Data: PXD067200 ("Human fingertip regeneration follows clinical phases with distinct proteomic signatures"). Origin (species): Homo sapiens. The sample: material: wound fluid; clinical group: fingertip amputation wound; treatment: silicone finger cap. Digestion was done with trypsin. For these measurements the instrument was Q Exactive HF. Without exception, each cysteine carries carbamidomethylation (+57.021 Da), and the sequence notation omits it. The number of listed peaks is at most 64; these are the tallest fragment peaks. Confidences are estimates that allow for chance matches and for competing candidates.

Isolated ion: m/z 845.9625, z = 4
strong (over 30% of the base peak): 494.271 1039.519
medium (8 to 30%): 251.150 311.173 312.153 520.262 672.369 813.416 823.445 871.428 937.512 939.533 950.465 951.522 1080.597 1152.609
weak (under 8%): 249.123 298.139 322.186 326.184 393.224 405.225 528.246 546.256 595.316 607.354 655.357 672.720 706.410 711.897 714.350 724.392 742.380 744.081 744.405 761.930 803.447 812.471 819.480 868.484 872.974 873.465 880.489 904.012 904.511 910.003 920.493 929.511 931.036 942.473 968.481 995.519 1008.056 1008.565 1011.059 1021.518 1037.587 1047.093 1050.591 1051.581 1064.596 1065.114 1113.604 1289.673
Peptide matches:
* VDPVNFKLLSHCLLVTLAAHLPAEFTPAVHA: 90%
Elemental formula: C157H246N40O41S; Intensity explained: 60%; From protein: Hemoglobin subunit alpha (HBA1, P69905); Protein's organism: Homo sapiens; Order taken from the database: V1-P3, V4-L13, T16-A18, P27-A28, V29-A31
Peak assignments: 1039.519 -> y10; 494.271 -> y5; 1152.609 -> y11; 520.262 -> y10^2+; 251.150 -> int(HL); 871.428 -> y8; 823.445 -> y16^2+; 312.153 -> b3; 311.173 -> int(PVN); 298.139 -> int(PAE); 546.256 -> int(PAEFT); 595.316 -> y6; 868.484 -> b15^2+; 880.489 -> b24^3+; 742.380 -> y7; 910.003 -> b16-H2O^2+; 1021.518 -> y10-H2O; 1289.673 -> y12; 942.473 -> y9; 724.392 -> y7-H2O; 1011.059 -> b18^2+; 326.184 -> y3; 872.974 -> y17^2+; 249.123 -> int(FT); 405.225 -> int(PAVH); 929.511 -> y18^2+; 322.186 -> int(AHL); 920.493 -> y18-H2O^2+; 1037.587 -> b19-H2O^2+; 393.224 -> int(LAAH)